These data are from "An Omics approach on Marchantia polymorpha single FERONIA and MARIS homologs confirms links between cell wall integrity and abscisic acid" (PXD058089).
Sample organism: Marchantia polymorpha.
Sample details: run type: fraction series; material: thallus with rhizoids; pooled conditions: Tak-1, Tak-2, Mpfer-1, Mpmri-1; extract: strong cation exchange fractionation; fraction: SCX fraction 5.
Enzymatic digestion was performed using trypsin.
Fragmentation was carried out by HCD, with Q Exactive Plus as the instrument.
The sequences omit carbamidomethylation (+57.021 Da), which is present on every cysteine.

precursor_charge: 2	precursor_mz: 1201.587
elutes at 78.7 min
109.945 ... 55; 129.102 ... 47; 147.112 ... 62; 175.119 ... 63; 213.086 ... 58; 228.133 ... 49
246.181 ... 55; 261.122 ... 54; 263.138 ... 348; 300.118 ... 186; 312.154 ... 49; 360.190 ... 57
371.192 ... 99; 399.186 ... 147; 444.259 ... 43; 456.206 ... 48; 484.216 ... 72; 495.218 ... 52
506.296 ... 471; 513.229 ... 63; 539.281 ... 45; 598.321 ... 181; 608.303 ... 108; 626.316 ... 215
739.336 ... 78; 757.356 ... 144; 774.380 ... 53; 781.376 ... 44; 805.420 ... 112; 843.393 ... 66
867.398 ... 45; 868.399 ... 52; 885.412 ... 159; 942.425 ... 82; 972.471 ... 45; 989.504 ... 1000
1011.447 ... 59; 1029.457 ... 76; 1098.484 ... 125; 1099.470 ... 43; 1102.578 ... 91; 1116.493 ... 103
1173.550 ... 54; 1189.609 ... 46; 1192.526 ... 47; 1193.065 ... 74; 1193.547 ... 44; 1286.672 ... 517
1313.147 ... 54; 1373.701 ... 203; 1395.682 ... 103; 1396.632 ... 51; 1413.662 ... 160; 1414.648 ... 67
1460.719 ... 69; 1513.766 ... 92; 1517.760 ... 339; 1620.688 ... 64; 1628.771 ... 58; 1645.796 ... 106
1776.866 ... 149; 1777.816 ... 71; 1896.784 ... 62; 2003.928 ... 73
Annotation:
| m/z | ion |
|---|---|
| 989.504 | y9 |
| 1286.672 | y12 |
| 506.296 | y4 |
| 263.138 | int YV |
| 1517.760 | y15 |
| 626.316 | b7 |
| 1373.701 | y13 |
| 300.118 | b3 |
| 598.321 | a7 |
| 1413.662 | b15 |
| 885.412 | b9 |
| 1776.866 | y17 |
| 399.186 | b4 |
| 757.356 | b8 |
| 1098.484 | b12-H2O |
| 805.420 | y7 |
| 608.303 | b7-H2O |
| 1645.796 | y16 |
| 1116.493 | b12 |
| 371.192 | a4 |
| 1102.578 | y10 |
| 942.425 | b10 |
| 739.336 | b8-H2O |
| 1029.457 | b11 |
| 1193.065 | prec-NH3^2 |
| 484.216 | int PSGNQ |
| 1460.719 | y14 |
| 513.229 | b6 |
| 147.112 | y1 |
| 1011.447 | b11-H2O |
| 213.086 | int PD |
| 1628.771 | y16-NH3 |
| 360.190 | int PYV |
| 246.181 | y2 |
| 261.122 | int PY |
| 495.218 | b6-H2O |
| 868.399 | b9-NH3 |
| 1396.632 | b15-NH3 |
| 312.154 | int PDV |
| 228.133 | int GGL |
| 456.206 | b5 |
| 129.102 | y1-H2O |
| 1189.609 | y11 |
| 539.281 | int PDVGGL |
| 867.398 | b9-H2O |
| 972.471 | y9-NH3 |
| 1099.470 | b12-NH3 |
Candidates:
1) SPDVGGLMQGSSPSLPSGNQPYVK	0.99
PTMs: none | Elemental formula: C103H164N28O36S | Theoretical neutral mass: 2401.1584 Da | Matched intensity: 86% | Species: Marchantia polymorpha | Order not shown by the fragments: S1-D3, P16-S17, G18-Q20, P21-Y22